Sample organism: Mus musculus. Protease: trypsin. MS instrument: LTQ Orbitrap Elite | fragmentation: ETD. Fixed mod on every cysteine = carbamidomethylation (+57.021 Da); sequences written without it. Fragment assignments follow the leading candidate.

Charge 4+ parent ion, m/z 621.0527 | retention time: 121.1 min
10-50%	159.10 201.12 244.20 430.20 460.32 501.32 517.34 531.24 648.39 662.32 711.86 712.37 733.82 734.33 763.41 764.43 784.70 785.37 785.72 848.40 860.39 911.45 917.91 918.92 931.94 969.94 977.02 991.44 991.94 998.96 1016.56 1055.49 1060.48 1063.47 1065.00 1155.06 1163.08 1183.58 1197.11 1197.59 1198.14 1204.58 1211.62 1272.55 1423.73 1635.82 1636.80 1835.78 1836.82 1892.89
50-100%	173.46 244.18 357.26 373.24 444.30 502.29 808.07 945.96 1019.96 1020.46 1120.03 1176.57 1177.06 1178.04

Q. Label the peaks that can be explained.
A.
- y(4), 460.32
- y(5) +G, 517.34
- z(2) +LK, 244.18
- z(3) +I, 357.26
- z(4) +S, 444.30
- z(5) +G, 501.32
- z(6) +F, 648.39
- z(7) +D, 763.41
- z(9) +RP, 1016.56
- z(13)^2, 711.86
- z(18)^2, 1055.49
- c(2) +LL, 244.20
- c(3) +E, 373.24
- c(4) +E, 502.29
- c(5) +C, 662.32
- c(6) +W, 848.40
- c(8) +DP, 1060.48
- c(10) +DP, 1272.55
- c(12)^2 +HG, 733.82
- c(14)^2 +RP, 860.39
- c(15)^2 +D, 917.91
- c(16)^2 +F, 991.44
- c(17)^2 +G, 1019.96
- c(18)^2 +S, 1063.47
- c(19)^2 +I, 1120.03
- c(20)^2 +L, 1176.57
- c(20)^3, 784.70
- z(13)+H, 1423.73
- z(15)+H, 1635.82
- z(13)^2 13C, 712.37
- c(12)^2 13C, 734.33
- c(16)^2 13C, 991.94
- c(17)^2 13C, 1020.46

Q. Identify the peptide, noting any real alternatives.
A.
  LLEECWDPDPHGRPDFGSILK, probability 99%

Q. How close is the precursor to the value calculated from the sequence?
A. Error in ppm: +0.9 (calculated m/z 621.0521).